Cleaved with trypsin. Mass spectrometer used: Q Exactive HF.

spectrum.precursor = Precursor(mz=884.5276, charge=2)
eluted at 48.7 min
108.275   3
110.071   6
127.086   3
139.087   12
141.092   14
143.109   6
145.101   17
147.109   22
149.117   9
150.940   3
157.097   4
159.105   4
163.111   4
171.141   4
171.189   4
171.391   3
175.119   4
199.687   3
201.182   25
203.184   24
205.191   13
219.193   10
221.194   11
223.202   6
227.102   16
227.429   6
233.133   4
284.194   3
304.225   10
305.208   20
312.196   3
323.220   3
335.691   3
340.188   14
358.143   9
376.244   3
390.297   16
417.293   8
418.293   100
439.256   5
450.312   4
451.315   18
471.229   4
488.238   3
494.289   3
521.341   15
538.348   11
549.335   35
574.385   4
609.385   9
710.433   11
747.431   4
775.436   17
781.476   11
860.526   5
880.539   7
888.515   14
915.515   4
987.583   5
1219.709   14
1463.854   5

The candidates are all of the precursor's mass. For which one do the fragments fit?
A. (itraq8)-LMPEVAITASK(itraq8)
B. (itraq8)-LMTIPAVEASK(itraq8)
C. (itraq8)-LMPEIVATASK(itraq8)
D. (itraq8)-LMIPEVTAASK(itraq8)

(itraq8)-LMPEIVATASK(itraq8), option C.

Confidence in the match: very high, 99%
What each peak is:
| m/z | ion |
|---|---|
| 418.293 | b1 |
| 549.335 | b2 |
| 451.315 | y1 |
| 775.436 | b4 |
| 227.102 | internal-PE |
| 390.297 | a1 |
| 521.341 | a2 |
| 888.515 | b5 |
| 340.188 | internal-PEI |
| 1219.709 | y9 |
| 538.348 | y2 |
| 710.433 | y4 |
| 781.476 | y5 |
| 609.385 | y3 |
| 358.143 | internal-MPE |
| 880.539 | y6 |
| 987.583 | b6 |
| 439.256 | internal-PEIV |
| 747.431 | a4 |
| 471.229 | internal-MPEI |
| 284.194 | internal-IVA |